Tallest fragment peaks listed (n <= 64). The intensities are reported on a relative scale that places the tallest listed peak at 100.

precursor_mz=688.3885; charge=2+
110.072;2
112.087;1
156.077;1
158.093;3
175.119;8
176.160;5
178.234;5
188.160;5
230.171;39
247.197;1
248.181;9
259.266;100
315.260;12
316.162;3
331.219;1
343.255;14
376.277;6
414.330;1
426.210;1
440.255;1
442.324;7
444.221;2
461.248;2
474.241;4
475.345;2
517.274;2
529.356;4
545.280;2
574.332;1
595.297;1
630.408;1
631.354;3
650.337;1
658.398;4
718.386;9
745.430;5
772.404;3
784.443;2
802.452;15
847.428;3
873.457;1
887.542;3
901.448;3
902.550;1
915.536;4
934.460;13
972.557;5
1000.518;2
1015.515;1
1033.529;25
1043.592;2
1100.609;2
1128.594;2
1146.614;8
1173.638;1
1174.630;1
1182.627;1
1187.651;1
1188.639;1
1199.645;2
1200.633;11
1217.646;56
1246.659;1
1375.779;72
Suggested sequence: [TMT6plex]-IVSESGIGAGTR
Confidence: 99%
Lower-ranked matches: nothing close
Modified residues: a TMT 6/10/11-plex tag on the N-terminus | Mass error: -3.3 ppm | Cleavages seen: 11 of 11 | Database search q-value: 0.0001 | Measured neutral mass: 1374.762 Da | Residues whose order the peaks leave open: none
Interpreted peaks:
mz,ion
112.09,imm R-NH3
158.09,y1-NH3
175.12,y1
230.17,cleaved tag
315.26,a1
316.16,y3-NH3
343.26,b1
414.33,a2
442.32,b2
444.22,y5-NH3
461.25,y5
517.27,y11²⁺
529.36,b3
574.33,y6
630.41,a4
631.35,y7
658.40,b4
718.39,y8
745.43,b5
784.44,b6-H2O
802.45,b6
847.43,y9
887.54,a7
915.54,b7
934.46,y10
972.56,b8
1015.52,y11-H2O
1033.53,y11
1043.59,b9
1100.61,b10
1375.78,prec

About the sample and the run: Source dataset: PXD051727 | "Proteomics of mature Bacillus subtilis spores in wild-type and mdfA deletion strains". This sample is of Bacillus subtilis PY79 origin. Sample details: strain: PY79; material: mature spores; extract: high pH reversed-phase peptide fraction; fraction: 6. Proteins were cut into peptides with trypsin. Instrument = Orbitrap Fusion.